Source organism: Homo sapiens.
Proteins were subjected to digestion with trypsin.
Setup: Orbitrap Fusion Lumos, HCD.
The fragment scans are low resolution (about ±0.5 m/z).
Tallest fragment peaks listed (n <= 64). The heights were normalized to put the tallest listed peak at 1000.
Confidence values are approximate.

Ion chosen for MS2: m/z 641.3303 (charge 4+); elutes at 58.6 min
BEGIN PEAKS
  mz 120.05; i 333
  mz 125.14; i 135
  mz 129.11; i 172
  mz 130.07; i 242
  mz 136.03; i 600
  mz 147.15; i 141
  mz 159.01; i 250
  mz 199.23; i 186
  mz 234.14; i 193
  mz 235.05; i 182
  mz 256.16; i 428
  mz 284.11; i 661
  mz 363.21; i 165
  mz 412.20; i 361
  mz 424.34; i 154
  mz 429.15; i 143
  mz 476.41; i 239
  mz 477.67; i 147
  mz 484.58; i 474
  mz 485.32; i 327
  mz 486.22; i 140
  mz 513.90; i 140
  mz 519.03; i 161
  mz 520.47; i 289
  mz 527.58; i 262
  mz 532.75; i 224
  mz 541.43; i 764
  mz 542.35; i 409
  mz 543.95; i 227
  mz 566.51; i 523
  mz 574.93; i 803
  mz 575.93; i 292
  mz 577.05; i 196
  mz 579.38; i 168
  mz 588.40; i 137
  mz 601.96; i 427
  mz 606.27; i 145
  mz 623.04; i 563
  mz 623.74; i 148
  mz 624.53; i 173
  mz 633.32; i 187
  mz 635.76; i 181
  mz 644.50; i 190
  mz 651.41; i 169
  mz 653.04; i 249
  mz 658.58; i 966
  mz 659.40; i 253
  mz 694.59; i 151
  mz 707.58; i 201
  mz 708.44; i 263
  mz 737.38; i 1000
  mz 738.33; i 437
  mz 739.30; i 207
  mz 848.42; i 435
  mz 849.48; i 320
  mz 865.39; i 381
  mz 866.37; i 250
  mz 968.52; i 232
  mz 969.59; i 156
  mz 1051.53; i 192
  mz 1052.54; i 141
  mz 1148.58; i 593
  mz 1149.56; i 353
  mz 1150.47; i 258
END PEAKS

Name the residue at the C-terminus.
K, that is, lysine.

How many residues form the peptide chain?
It has 22 residues.

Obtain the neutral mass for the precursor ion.
Using (m/z − 1.00728) × 4, the mass is 2561.292 Da.

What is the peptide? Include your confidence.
{"RKAFCSFQIYAVPWQGTMTLSK": "confident, 99%"}

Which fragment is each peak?
| m/z | ion |
|---|---|
| 120.05 | Imm-F |
| 129.11 | a1 or y1-H2O |
| 130.07 | y1-NH3 |
| 136.03 | Imm-Y |
| 147.15 | y1 |
| 159.01 | Imm-W |
| 234.14 | y2 |
| 541.43 | b9²⁺ |
| 574.93 | y10²⁺ |
| 579.38 | y5 |
| 588.40 | b5-H2O |
| 606.27 | b5 |
| 623.04 | b10²⁺ |
| 624.53 | y11²⁺ |
| 658.58 | b11²⁺ |
| 737.38 | y7 |
| 738.33 | y7 iso1 |
| 865.39 | y8 |
| 866.37 | y8 iso1 |
| 968.52 | b8 |
| 969.59 | b8 iso1 |
| 1051.53 | y9 |
| 1052.54 | y9 iso1 |
| 1148.58 | y10 |
| 1149.56 | y10 iso1 |

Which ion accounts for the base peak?
At m/z 737.38: y7, corresponding to the last 7 residues (GTMTLSK), charge 1+.

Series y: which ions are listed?
y1, y2, y5, y7, y8, y9, y10 and y11.

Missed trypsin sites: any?
No cut occurred after R1 and K2, so the count is 2.

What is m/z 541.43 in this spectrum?
The peak at m/z 541.43 is assigned to b9²⁺, which represents the first 9 residues (RKAFCSFQI), charge 2+.